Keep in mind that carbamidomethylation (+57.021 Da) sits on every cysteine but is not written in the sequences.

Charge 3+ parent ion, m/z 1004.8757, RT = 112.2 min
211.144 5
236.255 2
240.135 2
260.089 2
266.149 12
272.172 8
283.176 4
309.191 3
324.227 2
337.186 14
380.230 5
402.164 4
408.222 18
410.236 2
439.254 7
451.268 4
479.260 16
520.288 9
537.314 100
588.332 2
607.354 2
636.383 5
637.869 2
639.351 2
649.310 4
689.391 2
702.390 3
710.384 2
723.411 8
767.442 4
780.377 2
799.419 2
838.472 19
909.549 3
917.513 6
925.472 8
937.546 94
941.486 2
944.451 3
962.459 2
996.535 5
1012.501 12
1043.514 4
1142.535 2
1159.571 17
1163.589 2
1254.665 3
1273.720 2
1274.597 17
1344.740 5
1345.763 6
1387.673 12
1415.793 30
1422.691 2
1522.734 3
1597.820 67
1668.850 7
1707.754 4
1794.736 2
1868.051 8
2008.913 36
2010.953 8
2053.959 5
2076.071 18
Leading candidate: KPAAGLSAAAVPPAAAAPLLDFSSDSVPPAPR
Confidence: very strong, 99%
Other candidates: -
Theoretical neutral mass: 3011.6080 Da
Share of listed intensity explained: 79%
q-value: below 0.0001
Observed mass: 3011.605 Da
Peak annotations:
272.172: y2
537.314: y5
636.383: y6
723.411: y7
925.472: y9
1012.501: y10
1159.571: y11
1274.597: y12
1387.673: y13
1597.820: y15
799.419: y15²⁺
1668.850: y16
941.486: y19²⁺
2076.071: y21
767.442: b9
838.472: b10
937.546: b11
1273.720: b15
1344.740: b16
1415.793: b17
520.288: y5-NH3
1142.535: y11-NH3
408.222: b5-NH3
607.354: b7-H2O
909.549: a11
211.144: internal PL
240.135: internal PAA
266.149: internal PPA
324.227: internal PLL
337.186: internal PPAA
410.236: internal PAAGL
439.254: internal PLLD
479.260: internal PPAAAA

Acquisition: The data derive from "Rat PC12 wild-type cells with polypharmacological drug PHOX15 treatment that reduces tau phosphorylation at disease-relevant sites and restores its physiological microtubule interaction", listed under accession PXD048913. Sample from Rattus norvegicus. Protein digestion was performed with trypsin. Mass spectrometer used: Q Exactive.